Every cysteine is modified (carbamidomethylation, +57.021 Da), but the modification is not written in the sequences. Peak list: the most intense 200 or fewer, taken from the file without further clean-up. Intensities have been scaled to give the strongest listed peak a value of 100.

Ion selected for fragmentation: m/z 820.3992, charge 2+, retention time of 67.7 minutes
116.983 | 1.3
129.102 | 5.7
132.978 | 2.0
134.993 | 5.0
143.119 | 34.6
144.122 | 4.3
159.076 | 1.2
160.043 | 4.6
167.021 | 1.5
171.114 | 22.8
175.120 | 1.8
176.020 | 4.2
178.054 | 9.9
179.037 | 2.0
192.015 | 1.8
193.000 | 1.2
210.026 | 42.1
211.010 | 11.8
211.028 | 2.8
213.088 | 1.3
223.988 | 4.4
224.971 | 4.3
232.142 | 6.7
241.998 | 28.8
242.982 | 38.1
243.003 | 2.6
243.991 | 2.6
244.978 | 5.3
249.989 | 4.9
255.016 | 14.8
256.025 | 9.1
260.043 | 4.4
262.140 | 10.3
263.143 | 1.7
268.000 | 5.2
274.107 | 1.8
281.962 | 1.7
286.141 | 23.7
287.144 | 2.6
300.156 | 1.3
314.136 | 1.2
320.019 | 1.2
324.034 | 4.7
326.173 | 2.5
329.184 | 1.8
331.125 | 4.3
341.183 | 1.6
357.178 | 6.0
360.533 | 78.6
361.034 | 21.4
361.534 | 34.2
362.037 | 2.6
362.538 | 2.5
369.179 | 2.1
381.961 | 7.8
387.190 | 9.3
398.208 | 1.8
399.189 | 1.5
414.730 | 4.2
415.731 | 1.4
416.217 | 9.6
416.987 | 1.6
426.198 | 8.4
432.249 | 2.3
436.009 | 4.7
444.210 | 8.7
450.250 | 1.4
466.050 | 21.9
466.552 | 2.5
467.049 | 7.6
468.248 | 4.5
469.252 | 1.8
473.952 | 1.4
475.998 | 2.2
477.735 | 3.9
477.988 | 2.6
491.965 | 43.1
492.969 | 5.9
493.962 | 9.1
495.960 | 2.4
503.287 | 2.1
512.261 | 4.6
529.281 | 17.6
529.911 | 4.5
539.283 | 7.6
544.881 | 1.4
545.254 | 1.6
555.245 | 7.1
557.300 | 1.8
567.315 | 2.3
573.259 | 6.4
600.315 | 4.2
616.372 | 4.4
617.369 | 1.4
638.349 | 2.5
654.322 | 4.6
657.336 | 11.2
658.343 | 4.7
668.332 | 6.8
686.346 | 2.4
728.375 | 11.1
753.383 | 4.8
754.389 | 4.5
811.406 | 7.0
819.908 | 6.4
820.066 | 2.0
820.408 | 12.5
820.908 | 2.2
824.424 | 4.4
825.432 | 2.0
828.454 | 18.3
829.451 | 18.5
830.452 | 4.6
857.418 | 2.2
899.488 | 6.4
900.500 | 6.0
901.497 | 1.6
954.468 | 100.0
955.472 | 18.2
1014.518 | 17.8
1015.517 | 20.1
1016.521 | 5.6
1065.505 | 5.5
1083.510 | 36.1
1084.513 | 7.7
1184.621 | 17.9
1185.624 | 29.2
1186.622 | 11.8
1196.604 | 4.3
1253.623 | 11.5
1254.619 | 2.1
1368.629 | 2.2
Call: IGTDGIEPEAGAPAEGR
How sure: almost certain, 99%
Close rivals: none in contention
Modified residues: none
Elemental formula: C68H110N20O27
Precursor mass error: -0.7 ppm
Bonds covered: 13 of 16
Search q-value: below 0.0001
Measured neutral mass: 1638.784 Da
Residues whose order the peaks leave open: I1-G2, P13-E15
Annotated peaks: y10 954.468; y11 1083.510; a2 143.119; internal DGI 286.141; b2 171.114; y10 13C 955.472; y5 529.281; p^2+ 820.408; y13 1253.623; y7 657.336; y8 728.375; a5 416.217; b4 387.190; b5 444.210; b5-H2O 426.198; y11 13C 1084.513; b6-H2O 539.283; p-H2O^2+ 811.406; b7-H2O 668.332; y2 232.142; y11-H2O 1065.505; a7 658.343; internal GTDG 331.125; y12 1196.604; a2 13C 144.122; y6 600.315; y10^2+ 477.735; internal DGI 13C 287.144; b7 686.346; y14 1368.629; y9 857.418; p^2+ 13C 820.908; b4-H2O 369.179; y13 13C 1254.619; y1 175.120; b6 557.300; internal GTD 274.107; internal GIE 300.156

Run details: The peptides result from digestion with trypsin. Spectra were acquired on Q Exactive.